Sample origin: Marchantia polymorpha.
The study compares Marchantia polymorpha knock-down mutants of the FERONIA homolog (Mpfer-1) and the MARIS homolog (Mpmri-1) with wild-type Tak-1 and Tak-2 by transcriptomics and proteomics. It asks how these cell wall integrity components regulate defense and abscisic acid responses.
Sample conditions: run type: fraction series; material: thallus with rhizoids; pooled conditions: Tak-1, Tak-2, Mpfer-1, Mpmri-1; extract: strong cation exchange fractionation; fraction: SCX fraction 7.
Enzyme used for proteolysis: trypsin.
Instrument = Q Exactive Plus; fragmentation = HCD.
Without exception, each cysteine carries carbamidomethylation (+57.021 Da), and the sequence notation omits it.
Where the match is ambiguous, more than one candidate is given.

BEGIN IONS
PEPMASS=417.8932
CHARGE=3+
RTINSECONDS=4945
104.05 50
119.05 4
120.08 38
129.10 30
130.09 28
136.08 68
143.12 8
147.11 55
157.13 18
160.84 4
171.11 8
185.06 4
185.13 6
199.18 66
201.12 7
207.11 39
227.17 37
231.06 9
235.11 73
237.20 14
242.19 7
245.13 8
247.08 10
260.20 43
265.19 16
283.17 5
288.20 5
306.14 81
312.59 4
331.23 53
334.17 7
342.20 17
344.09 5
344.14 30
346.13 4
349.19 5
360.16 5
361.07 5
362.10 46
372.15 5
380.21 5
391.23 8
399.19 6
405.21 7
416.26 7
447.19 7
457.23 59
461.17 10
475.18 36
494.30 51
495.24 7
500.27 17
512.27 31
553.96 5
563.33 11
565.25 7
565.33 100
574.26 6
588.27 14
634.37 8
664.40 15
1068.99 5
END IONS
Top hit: LIDDMVAYAIK (very strong)
Modified residues: none | Formula: C57H94N12O17S | Calculated mass: 1250.6581 Da | Mass error: -0.2 ppm | Backbone bonds with an ion: 9 of 10 | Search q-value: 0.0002 | Measured neutral mass: 1250.658 Da | Stretches of unproven order: none
Ions assigned:
147.11: y_1
260.20: y_2
331.23: y_3
494.30: y_4
565.33: y_5
283.17: y_5^2
664.40: y_6
227.17: b_2
342.20: b_3
457.23: b_4
588.27: b_5
129.10: y_1-H2O
130.09: y_1-NH3
242.19: y_2-H2O
199.18: a_2
143.12: internal VA-CO
157.13: internal AI-CO
171.11: internal VA
185.13: internal AI
207.11: internal AY-CO
231.06: internal DD
235.11: internal AY
247.08: internal DM
306.14: internal AYA
334.17: internal VAY
344.14: internal IDD
362.10: internal DDM
405.21: internal VAYA
461.17: internal DDMV
475.18: internal IDDM
104.05: immonium M
136.08: immonium Y